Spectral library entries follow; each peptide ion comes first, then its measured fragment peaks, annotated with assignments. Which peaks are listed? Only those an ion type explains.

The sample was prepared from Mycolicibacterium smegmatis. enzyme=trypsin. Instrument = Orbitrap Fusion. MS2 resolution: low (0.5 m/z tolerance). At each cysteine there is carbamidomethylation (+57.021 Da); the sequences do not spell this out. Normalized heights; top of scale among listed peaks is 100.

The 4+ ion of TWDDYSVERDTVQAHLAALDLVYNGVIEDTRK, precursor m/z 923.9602
> 136.17 47 "imm(Y)"
> 260.14 11 "a2 or y4(2+)"
> 288.21 10 "b2"
> 381.27 5 "y6(2+)"
> 403.28 4 "b3"
> 404.31 27 "y3"
> 405.28 5 "y3 isotope"
> 430.84 6 "y7(2+)"
> 459.25 6 "y8(2+)"
> 516.42 4 "y9(2+)"
> 519.34 5 "y4"
> 598.09 11 "y10(2+)"
> 648.36 26 "y5"
> 649.44 8 "y5 isotope"
> 734.43 3 "b12(2+)"
> 761.46 42 "y6"
> 762.39 14 "y6 isotope"
> 860.47 5 "y7"
> 902.46 8 "b15(2+)"
> 917.56 18 "y8"
> 918.56 9 "y8 isotope"
> 943.09 10 "y25(3+)"
> 959.14 19 "b16(2+)"
> 994.76 19 "b17(2+)"
> 1014.33 6 "y18(2+)"
> 1030.25 18 "b18(2+)"
> 1031.56 24 "y9"
> 1032.67 11 "y9 isotope"
> 1086.77 9 "b19(2+)"
> 1144.28 100 "b20(2+)"
> 1194.64 15 "y10"
> 1195.66 11 "y10 isotope"
> 1200.88 44 "b21(2+)"
> 1250.45 31 "b22(2+)"
> 1331.94 7 "b23(2+)"
Confidence: confident